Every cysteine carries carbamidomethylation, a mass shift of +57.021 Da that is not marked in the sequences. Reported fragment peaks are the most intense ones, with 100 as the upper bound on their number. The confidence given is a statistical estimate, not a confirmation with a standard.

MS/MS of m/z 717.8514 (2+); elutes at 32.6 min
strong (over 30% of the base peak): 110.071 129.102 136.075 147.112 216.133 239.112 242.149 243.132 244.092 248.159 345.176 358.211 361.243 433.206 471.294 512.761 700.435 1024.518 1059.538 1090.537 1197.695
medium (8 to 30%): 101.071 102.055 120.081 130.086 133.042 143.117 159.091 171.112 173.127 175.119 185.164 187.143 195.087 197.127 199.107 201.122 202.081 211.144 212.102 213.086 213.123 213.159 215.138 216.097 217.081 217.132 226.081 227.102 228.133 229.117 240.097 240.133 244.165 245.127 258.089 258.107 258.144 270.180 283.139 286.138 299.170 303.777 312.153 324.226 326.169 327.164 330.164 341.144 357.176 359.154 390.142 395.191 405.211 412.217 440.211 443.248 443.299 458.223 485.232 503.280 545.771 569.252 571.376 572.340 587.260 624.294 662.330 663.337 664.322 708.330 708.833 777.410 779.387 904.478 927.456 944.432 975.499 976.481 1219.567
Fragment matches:
102.055,Imm-E
120.081,Imm-F
129.102,y1-H2O
130.086,y1-NH3
147.112,y1
199.107,b2-NH3
216.133,b2
258.144,y2-H2O
327.164,b3-H2O
345.176,b3
503.280,y4
545.771,y9(2+)
779.387,y6
1090.537,y9
1219.567,y10
Leading candidate: SKEPDVFENIEK
Estimated probability: 90%
Mods: none; Precursor mass error: -10.9 ppm; Explained intensity: 23%; Cleavages seen: 5 of 11; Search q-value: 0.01; Precursor neutral mass: 1433.688 Da

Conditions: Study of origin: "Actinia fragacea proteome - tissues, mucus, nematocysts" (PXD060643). This sample is of Actinia fragacea origin. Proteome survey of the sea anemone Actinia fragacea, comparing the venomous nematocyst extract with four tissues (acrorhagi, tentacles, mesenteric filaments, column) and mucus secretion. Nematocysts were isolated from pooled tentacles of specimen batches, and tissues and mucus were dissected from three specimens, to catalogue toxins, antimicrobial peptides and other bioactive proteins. Proteins were proteolysed with trypsin. MS instrument: Q Exactive HF | fragmentation: HCD.